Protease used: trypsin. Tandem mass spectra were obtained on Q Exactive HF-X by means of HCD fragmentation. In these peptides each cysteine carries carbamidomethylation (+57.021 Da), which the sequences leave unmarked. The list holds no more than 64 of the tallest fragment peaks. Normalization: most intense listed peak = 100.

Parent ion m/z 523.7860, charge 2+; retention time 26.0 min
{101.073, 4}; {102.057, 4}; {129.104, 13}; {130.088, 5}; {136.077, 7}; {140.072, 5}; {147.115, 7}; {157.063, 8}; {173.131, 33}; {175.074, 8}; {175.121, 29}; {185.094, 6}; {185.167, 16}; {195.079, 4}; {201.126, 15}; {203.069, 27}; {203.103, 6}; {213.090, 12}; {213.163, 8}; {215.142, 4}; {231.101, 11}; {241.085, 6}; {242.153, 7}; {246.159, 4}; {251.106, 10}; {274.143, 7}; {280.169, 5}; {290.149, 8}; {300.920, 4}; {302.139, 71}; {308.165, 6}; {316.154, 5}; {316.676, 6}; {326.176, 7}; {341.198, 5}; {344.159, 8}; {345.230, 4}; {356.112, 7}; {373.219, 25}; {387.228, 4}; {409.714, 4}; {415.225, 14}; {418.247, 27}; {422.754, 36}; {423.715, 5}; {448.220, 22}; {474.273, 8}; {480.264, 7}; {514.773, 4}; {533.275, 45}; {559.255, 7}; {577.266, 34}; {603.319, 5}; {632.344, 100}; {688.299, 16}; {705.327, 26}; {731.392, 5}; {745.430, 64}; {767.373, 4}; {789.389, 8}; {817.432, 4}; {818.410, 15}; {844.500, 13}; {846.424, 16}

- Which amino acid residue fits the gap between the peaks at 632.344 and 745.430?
  The separation is 113.086, consistent with leucine or isoleucine (L/I) at residue mass 113.084.

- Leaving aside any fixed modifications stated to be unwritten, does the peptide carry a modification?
  None.

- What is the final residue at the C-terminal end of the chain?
  Arginine (R).

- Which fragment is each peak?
  175.121 y1, 290.149 y2, 418.247 y3, 533.275 y4, 632.344 y5, 316.676 y5 2+, 745.430 y6, 373.219 y6 2+, 844.500 y7, 422.754 y7 2+, 480.264 y8 2+, 203.069 b2, 302.139 b3, 415.225 b4, 308.165 y5-NH3 2+, 175.074 a2, 274.143 a3, 387.228 a4, 185.167 int VI-CO, 213.163 int VI

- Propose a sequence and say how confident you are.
  SDVIVDKDR (0.99)
Likely co-fragmented peptide: SIDFKDHGK, 2+, precursor 523.77. Ions: 147.115 y1, 201.126 b2, 316.154 b3, 341.198 y3, 731.392 y6, 846.424 y7